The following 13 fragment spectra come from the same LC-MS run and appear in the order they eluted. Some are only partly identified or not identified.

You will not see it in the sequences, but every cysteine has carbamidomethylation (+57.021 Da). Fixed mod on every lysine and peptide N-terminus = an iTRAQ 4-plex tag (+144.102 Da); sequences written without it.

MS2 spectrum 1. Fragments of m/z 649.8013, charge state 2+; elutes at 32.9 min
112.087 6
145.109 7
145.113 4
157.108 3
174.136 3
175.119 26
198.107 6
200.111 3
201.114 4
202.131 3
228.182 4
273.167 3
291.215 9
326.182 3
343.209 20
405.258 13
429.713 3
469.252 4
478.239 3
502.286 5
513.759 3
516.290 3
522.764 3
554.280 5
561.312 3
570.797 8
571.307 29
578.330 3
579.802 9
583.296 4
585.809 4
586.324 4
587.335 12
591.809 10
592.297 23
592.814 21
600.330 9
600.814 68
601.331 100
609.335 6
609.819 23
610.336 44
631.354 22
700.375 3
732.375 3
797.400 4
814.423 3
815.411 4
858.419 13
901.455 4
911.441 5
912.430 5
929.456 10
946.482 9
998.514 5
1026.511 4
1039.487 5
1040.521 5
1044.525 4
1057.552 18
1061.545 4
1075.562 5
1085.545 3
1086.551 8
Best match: GASSREGS(ph)PAR, probability 99%
Monoisotopic mass: 1297.5898 Da | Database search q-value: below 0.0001 | Source protein: BAG family molecular chaperone regulator 3 (Bag3, Q9JLV1) | Species: Mus musculus
Identified fragments:
y1: 175.119
y3: 343.209
b1: 202.131
b2: 273.167
b6: 732.375
y1-H2O: 157.108
y3-NH3: 326.182
y5-H3PO4: 469.252
b8-H3PO4: 858.419
b8-H3PO4++: 429.713
b9-H3PO4++: 478.239
b10-H3PO4: 1026.511
b10-H3PO4++: 513.759
a1: 174.136
prec-H3PO4++: 600.814
imm(R-NH3): 112.087
intact tag: 145.109

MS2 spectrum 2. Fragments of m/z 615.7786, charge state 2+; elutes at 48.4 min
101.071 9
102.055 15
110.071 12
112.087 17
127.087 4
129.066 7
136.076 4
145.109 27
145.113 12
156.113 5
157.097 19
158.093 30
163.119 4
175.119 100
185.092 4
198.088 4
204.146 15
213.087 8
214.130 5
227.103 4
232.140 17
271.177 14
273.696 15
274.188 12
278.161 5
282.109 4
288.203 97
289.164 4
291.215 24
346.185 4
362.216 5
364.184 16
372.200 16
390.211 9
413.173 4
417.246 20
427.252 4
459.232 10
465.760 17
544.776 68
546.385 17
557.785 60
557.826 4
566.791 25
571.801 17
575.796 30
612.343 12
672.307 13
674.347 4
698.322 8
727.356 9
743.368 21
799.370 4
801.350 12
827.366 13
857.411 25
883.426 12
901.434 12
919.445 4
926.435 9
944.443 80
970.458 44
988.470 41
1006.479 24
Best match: SGTS(ph)QEELR, probability 98%
Monoisotopic mass: 1229.5411 Da | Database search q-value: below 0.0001 | Source protein: Kinesin-like protein KIF1A (Kif1a, P33173) | Species: Mus musculus
Identified fragments:
y1: 175.119
y2: 288.203
y3: 417.246
y5: 674.347
b1: 232.140
b2: 289.164
b3: 390.211
y1-NH3: 158.093
y2-NH3: 271.177
y6-H3PO4: 743.368
y8-H3PO4: 901.434
b3-H2O: 372.200
b4-H3PO4: 459.232
a1: 204.146
a3: 362.216
prec-H3PO4++: 566.791
imm(Q): 101.071
imm(E): 102.055
imm(R-NH3): 112.087
intact tag: 145.109

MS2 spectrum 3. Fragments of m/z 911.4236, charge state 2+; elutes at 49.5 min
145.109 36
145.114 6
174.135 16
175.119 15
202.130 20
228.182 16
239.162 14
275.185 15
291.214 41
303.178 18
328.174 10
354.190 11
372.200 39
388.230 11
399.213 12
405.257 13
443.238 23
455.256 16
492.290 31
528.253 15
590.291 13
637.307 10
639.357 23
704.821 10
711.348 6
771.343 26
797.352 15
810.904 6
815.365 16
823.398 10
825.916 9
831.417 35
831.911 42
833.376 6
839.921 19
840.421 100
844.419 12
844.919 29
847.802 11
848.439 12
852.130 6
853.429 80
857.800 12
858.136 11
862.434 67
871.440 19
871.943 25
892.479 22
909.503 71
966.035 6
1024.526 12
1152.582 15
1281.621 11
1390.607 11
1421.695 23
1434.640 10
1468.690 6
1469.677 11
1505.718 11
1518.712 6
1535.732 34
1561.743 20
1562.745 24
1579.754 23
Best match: GTS(ph)AEQDNRFSNK, probability 99%
Monoisotopic mass: 1820.8298 Da | Source protein: Serine/arginine repetitive matrix protein 1 (Srrm1, Q52KI8) | Species: Mus musculus
Identified fragments:
y1: 291.214
y2: 405.257
y3: 492.290
y4: 639.357
y6: 909.503
y6++: 455.256
y7: 1024.526
y8: 1152.582
y9: 1281.621
b1: 202.130
b2: 303.178
y2-NH3: 388.230
y6-NH3: 892.479
y11-H3PO4: 1421.695
y11-H3PO4++: 711.348
b3-H3PO4: 372.200
b4-H3PO4: 443.238
b7-H3PO4: 815.365
a1: 174.135
a2: 275.185
prec-H3PO4++: 862.434
intact tag: 145.109

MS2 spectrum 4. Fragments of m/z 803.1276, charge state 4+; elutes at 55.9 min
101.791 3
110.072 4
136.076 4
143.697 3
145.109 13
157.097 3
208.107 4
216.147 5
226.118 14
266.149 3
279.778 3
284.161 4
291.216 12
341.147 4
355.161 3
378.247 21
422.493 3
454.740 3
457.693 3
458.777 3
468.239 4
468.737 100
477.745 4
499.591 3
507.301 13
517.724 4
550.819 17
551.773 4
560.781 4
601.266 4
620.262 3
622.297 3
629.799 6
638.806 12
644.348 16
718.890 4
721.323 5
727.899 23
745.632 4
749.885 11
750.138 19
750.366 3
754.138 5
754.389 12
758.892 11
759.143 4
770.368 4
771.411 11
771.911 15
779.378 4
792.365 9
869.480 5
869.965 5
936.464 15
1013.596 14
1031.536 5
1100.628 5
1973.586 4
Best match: ASSSYRGT(ph)PSSS(ph)PVSPQESPKHESK, probability 70%; else ASSSYRGT(ph)PSS(ph)SPVSPQESPKHESK, probability 10%
Identified fragments (best match):
y1: 291.216
y2: 378.247
y4: 644.348
y5++: 458.777
y6: 1013.596
y6++: 507.301
y7: 1100.628
y7++: 550.819
y10++: 727.899
y11++: 771.411
y13++: 869.480
b1: 216.147
b8++: 517.724
y10-H2O++: 718.890
b5-H2O: 622.297
b6-NH3: 779.378
b8-H3PO4: 936.464
b8-H3PO4++: 468.737
b10-H3PO4++: 560.781
internal-PQ: 226.118
internal-PVS-H2O: 266.149
internal-PVS: 284.161
internal-PQE: 355.161
imm(H): 110.072
imm(Y): 136.076
intact tag: 145.109
y11++ M+1: 771.911

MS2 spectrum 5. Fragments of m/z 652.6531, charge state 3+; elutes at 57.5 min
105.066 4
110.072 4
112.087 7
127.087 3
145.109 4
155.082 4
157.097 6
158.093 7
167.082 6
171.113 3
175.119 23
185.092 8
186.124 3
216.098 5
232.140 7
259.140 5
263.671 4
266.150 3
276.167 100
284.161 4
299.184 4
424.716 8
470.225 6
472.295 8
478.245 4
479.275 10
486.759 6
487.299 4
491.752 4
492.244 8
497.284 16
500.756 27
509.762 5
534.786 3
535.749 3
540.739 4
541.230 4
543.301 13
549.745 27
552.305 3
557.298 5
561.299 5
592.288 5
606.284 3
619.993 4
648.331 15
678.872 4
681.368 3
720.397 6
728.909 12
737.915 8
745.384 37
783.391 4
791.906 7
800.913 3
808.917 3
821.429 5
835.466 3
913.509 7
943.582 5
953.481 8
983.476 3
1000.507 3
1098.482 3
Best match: RRS(ph)ESSGNLPSVADTR, probability 65%; else RRSESS(ph)GNLPSVADTR, probability 20%; else RRSES(ph)SGNLPSVADTR, probability 15%
Source protein: A-kinase anchor protein 1, mitochondrial (Akap1, O08715) | Species: Mus musculus
Identified fragments (best match):
y1: 175.119
y2: 276.167
y5: 561.299
y6: 648.331
y7: 745.384
y9++: 486.759
b8: 1098.482
b8++: 549.745
b9++: 606.284
y1-NH3: 158.093
y2-NH3: 259.140
y9-NH3++: 478.245
b3-H3PO4++: 263.671
b8-H3PO4: 1000.507
b8-H3PO4++: 500.756
b8-H2O++: 540.739
b8-NH3++: 541.230
b9-H3PO4++: 557.298
b14-H3PO4++: 791.906
prec-H3PO4+++: 619.993
internal-PS-CO: 157.097
internal-PS-H2O: 167.082
internal-VA: 171.113
internal-PS: 185.092
internal-PSV-H2O: 266.150
internal-PSV: 284.161
internal-PSVAD: 470.225
imm(R-NH3): 112.087
intact tag: 145.109

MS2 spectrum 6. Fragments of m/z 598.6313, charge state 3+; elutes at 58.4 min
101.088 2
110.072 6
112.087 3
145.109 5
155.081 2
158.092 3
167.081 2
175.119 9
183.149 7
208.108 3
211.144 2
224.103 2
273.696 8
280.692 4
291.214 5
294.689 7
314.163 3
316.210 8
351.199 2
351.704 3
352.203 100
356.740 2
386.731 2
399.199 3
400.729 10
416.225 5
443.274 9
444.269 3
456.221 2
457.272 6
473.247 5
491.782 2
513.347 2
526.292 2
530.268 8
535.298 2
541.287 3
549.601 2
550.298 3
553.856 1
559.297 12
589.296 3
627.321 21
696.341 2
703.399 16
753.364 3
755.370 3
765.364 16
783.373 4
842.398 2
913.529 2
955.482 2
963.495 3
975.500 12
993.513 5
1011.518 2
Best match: GNKDPLSS(ph)PGGPGSR, probability 55%; else GNKDPLS(ph)SPGGPGSR, probability 45%
Source protein: Echinoderm microtubule-associated protein-like 3 (Eml3, Q8VC03) | Species: Mus musculus
Identified fragments (best match):
y1: 175.119
y4: 416.225
y5: 473.247
y6: 530.268
y7: 627.321
y7++: 314.163
b3++: 294.689
b4: 703.399
b4++: 352.203
b5++: 400.729
b6: 913.529
b6++: 457.272
y1-NH3: 158.092
y4-NH3: 399.199
y5-NH3: 456.221
y8-H3PO4: 696.341
y9-H3PO4: 783.373
y11-H3PO4: 993.513
b7-H2O++: 491.782
b8-H3PO4++: 535.298
internal-PG: 155.081
internal-PL-CO: 183.149
internal-PL: 211.144
imm(R-NH3): 112.087
intact tag: 145.109

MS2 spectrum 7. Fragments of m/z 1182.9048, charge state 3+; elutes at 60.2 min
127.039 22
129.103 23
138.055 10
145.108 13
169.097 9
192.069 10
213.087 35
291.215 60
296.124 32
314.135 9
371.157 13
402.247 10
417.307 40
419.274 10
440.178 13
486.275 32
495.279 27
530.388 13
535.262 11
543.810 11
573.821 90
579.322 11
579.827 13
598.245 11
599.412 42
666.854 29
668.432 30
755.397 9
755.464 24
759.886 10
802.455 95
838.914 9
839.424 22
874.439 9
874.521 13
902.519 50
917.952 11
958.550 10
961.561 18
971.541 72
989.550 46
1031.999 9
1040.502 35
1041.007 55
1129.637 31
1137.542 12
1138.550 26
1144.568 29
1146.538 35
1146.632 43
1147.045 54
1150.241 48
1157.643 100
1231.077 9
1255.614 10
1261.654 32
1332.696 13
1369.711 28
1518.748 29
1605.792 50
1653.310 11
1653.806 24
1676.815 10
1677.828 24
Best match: KLSSSES(ph)PAPDTGSSAASGEADTSRPGTQQK, probability 60%; else KLS(ph)SSESPAPDTGSSAASGEADTSRPGTQQK, probability 15%; else KLSSS(ph)ESPAPDTGSSAASGEADTSRPGTQQK, probability 10%; else KLSS(ph)SESPAPDTGSSAASGEADTSRPGTQQK, probability 10%
Source protein: Kinesin-like protein KIF21A (Kif21a, Q9QXL2) | Species: Mus musculus
Identified fragments (best match):
y1: 291.215
y2: 419.274
y6: 802.455
y7: 958.550
y9: 1146.632
y9++: 573.821
y10: 1261.654
y11: 1332.696
y11++: 666.854
y13: 1518.748
y13++: 759.886
y14: 1605.792
y15: 1676.815
y15++: 838.914
y16++: 874.439
y17++: 917.952
y20++: 1040.502
y22++: 1146.538
b1: 417.307
b2: 530.388
b9: 1255.614
y2-NH3: 402.247
y20-NH3++: 1031.999
y22-H2O++: 1137.542
b3-H2O: 599.412
b6-H2O: 902.519
b7-H3PO4: 989.550
b7-H3PO4++: 495.279
b7-H2O++: 535.262
b8-H3PO4++: 543.810
b9-H3PO4: 1157.643
b9-H3PO4++: 579.322
b11-H3PO4: 1369.711
prec-H3PO4+++: 1150.241
internal-PA: 169.097
internal-PD: 213.087
internal-PDT-H2O: 296.124
internal-PDT: 314.135
internal-PDTG: 371.157
intact tag: 145.108
b9-H3PO4++ M+1: 579.827
y20++ M+1: 1041.007
y22++ M+1: 1147.045

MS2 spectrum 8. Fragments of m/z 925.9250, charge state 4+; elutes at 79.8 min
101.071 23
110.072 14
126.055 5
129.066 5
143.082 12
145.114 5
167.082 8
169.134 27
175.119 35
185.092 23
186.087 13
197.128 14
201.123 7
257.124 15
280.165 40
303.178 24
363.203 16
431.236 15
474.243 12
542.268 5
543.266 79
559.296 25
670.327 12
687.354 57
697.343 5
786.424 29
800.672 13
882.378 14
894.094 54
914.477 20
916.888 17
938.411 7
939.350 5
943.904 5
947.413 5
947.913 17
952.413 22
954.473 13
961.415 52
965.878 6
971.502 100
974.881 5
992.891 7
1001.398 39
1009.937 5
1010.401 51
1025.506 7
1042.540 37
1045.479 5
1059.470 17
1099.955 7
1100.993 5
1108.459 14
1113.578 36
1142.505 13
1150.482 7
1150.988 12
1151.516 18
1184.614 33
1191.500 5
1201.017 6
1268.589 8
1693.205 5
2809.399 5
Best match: GGTGGS(ph)PGSSSSSGSSREDSAPVTTVAAAGQVQQQQR, probability 95%
Monoisotopic mass: 3699.6844 Da | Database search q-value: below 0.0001 | Source protein: Protein phosphatase 1 regulatory subunit 14C (Ppp1r14c, Q8R4S0) | Species: Mus musculus
Identified fragments:
y1: 175.119
y2: 303.178
y3: 431.236
y4: 559.296
y5: 687.354
y6: 786.424
y7: 914.477
y8: 971.502
y9: 1042.540
y10: 1113.578
y11: 1184.614
b5: 474.243
b20++: 974.881
b21++: 1010.401
b23++: 1108.459
y4-NH3: 542.268
y5-NH3: 670.327
y8-NH3: 954.473
y9-NH3: 1025.506
b6-H3PO4: 543.266
b8-H3PO4: 697.343
b19-H3PO4++: 882.378
b20-H2O++: 965.878
b21-H3PO4++: 961.415
b21-H2O++: 1001.398
b22-H3PO4++: 1009.937
b23-H3PO4++: 1059.470
b23-NH3++: 1099.955
b24-NH3++: 1150.482
internal-AG: 129.066
internal-AA: 143.082
internal-PV-CO: 169.134
internal-GQ: 186.087
internal-PV: 197.128
internal-VT: 201.123
internal-QQ: 257.124
imm(Q): 101.071
b24-NH3++ M+1: 1150.988

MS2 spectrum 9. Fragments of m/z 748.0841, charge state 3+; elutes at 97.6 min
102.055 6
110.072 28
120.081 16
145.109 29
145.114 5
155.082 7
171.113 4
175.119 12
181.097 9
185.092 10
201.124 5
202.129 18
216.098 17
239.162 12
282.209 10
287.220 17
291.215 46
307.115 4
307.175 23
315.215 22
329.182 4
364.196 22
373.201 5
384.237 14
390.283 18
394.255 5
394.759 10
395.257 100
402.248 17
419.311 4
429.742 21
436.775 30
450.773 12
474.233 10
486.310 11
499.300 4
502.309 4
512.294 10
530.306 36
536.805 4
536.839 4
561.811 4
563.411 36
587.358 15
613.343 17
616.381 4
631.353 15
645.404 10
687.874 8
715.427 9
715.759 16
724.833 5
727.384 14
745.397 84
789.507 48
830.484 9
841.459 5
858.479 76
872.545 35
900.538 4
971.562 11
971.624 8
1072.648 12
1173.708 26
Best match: GISQTNLITTVT(ph)PEKK, probability 99%
Monoisotopic mass: 2241.2347 Da
Identified fragments:
y1: 291.215
y2: 563.411
y2++: 282.209
y4: 789.507
y4++: 395.257
b1: 202.129
b2: 315.215
b3: 402.248
b4: 530.306
b5: 631.353
b6: 745.397
b7: 858.479
b8: 971.562
y5-H3PO4: 872.545
y5-H3PO4++: 436.775
y6-H3PO4++: 486.310
y7-H3PO4++: 536.839
y8-H3PO4: 1173.708
y8-H3PO4++: 587.358
b3-H2O: 384.237
b4-H2O: 512.294
b5-H2O: 613.343
b6-H2O: 727.384
b7-NH3: 841.459
a2: 287.220
a4: 502.309
a7: 830.484
prec-H3PO4+++: 715.427
internal-IS: 201.124
internal-SQ: 216.098
internal-ISQ: 329.182
internal-PEK: 499.300
imm(E): 102.055
intact tag: 145.109
prec-H3PO4+++ M+1: 715.759

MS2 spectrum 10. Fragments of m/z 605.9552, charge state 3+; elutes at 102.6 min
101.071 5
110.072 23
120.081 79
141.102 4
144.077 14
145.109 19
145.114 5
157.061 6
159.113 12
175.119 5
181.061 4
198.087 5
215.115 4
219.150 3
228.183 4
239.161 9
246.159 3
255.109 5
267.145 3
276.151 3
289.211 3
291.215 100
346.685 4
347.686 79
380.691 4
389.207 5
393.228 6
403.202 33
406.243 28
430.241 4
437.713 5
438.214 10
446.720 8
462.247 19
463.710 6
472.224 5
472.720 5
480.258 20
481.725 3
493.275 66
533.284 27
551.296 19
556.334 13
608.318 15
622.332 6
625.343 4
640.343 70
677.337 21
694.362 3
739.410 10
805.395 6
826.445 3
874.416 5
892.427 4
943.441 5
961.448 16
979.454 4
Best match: TFSAGS(ph)QSSVFSDK, probability 95%
Monoisotopic mass: 1814.8331 Da | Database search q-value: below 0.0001 | Source protein: Tyrosine-protein phosphatase non-receptor type 21 (Ptpn21, Q62136) | Species: Mus musculus
Identified fragments:
y1: 291.215
y2: 406.243
y3: 493.275
y4: 640.343
y5: 739.410
y6: 826.445
b1: 246.159
b2: 393.228
b3: 480.258
b4: 551.296
b5: 608.318
y4-H2O: 622.332
b3-H2O: 462.247
b4-H2O: 533.284
b6-H3PO4: 677.337
b7-H3PO4: 805.395
b8-H3PO4: 892.427
b9-H3PO4: 979.454
imm(Q): 101.071
imm(F): 120.081
intact tag: 145.109

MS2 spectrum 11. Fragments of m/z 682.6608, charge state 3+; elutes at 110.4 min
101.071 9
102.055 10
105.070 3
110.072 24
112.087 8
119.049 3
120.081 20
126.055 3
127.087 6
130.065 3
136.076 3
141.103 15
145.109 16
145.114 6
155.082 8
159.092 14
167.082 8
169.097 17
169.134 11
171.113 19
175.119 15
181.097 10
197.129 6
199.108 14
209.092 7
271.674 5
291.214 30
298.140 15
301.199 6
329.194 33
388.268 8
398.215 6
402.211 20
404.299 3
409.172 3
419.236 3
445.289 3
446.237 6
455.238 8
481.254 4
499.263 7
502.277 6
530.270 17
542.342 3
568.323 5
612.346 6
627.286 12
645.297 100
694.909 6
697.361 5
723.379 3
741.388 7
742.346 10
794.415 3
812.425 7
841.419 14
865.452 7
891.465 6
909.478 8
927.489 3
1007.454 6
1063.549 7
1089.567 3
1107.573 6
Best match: AGEQDPVPTPAELTS(ph)PGR, probability 98%
Monoisotopic mass: 2044.9589 Da | Source protein: Sorbin and SH3 domain-containing protein 1 (Sorbs1, Q62417) | Species: Mus musculus
Identified fragments:
y1: 175.119
y3: 329.194
y9: 1007.454
b3: 402.211
b4: 530.270
b5: 645.297
b6: 742.346
b7: 841.419
y4-H3PO4: 398.215
y5-H3PO4: 499.263
y6-H3PO4: 612.346
y7-H3PO4: 741.388
y8-H3PO4: 812.425
y9-H3PO4: 909.478
y11-H3PO4: 1107.573
b5-H2O: 627.286
a4: 502.277
internal-PG-CO: 127.087
internal-PA-CO: 141.103
internal-PG: 155.082
internal-PA: 169.097
internal-PV-CO: 169.134
internal-PT-CO: 171.113
internal-PT-H2O: 181.097
internal-PV: 197.129
internal-PT: 199.108
internal-PAE: 298.140
imm(Q): 101.071
imm(E): 102.055
imm(R-NH3): 112.087
intact tag: 145.109

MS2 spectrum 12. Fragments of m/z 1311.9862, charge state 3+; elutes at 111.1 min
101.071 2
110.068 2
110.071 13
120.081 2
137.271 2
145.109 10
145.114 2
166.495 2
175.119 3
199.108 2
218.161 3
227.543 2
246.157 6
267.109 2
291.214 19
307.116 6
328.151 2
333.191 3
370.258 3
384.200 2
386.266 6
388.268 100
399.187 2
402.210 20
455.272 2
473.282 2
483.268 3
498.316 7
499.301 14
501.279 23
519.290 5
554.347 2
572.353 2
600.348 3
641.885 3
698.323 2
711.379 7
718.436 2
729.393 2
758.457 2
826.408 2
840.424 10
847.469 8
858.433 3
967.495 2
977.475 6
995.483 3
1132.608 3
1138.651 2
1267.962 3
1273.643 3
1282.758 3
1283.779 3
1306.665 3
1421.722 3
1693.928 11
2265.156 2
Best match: TSS(ph)VVEEHFQGSASPTEAATPAAGDRSPALEIQPK, probability 90%
Monoisotopic mass: 3932.9037 Da | Source protein: Zinc finger ZZ-type and EF-hand domain-containing protein 1 (Zzef1, Q5SSH7) | Species: Mus musculus
Identified fragments:
y1: 291.214
y2: 388.268
y5: 758.457
y10: 1282.758
y10++: 641.885
y15: 1693.928
y15++: 847.469
y21++: 1132.608
b1: 246.157
b2: 333.191
b5: 698.323
y2-H2O: 370.258
y3-H2O: 498.316
y3-NH3: 499.301
b3-H3PO4: 402.210
b4-H3PO4: 501.279
b5-H3PO4: 600.348
b6-H3PO4: 729.393
b7-H3PO4: 858.433
b8-H3PO4: 995.483
a1: 218.161
internal-PT: 199.108
internal-EH: 267.109
internal-PTE: 328.151
internal-PTEA: 399.187
imm(Q): 101.071
imm(H): 110.071
imm(F): 120.081
intact tag: 145.109

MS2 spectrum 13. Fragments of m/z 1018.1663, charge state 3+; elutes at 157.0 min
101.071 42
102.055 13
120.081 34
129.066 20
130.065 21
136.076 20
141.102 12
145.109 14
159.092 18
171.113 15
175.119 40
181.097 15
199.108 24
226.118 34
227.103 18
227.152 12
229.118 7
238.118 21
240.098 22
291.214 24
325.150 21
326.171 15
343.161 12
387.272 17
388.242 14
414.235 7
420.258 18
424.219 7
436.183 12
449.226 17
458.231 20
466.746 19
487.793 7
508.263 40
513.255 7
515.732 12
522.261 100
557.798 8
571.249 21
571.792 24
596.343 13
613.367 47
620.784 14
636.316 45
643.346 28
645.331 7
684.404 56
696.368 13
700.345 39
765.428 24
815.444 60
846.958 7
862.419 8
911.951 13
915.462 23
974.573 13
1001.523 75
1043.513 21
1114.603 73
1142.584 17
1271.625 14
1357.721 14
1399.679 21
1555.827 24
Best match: SRWS(ph)GSQQVEQPTGSVLWMAPEVIR, probability 50%; else SRWSGS(ph)QQVEQPTGSVLWMAPEVIR, probability 45%
Source protein: RAF proto-oncogene serine/threonine-protein kinase (Raf1, Q99N57) | Species: Mus musculus
Identified fragments (best match):
y1: 175.119
y3: 387.272
y5: 613.367
y6: 684.404
y7: 815.444
y8: 1001.523
y9: 1114.603
y12: 1357.721
y14: 1555.827
b2: 388.242
b8++: 571.249
b9++: 620.784
y5-NH3: 596.343
b4-H3PO4: 643.346
b7-H3PO4: 915.462
b7-H3PO4++: 458.231
b8-H3PO4: 1043.513
b8-H3PO4++: 522.261
b9-H3PO4: 1142.584
b9-H3PO4++: 571.792
b10-H3PO4: 1271.625
b10-H3PO4++: 636.316
b11-H3PO4: 1399.679
b11-H3PO4++: 700.345
internal-PT-CO: 171.113
internal-PT-H2O: 181.097
internal-PT: 199.108
internal-QP: 226.118
internal-PE: 227.103
internal-VE: 229.118
internal-PEV: 326.171
internal-PTGS: 343.161
imm(Q): 101.071
imm(E): 102.055
imm(W): 159.092
intact tag: 145.109

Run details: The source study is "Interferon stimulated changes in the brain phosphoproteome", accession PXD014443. Sample: Mus musculus. Peptides were generated by digestion with trypsin. Acquired on Q Exactive.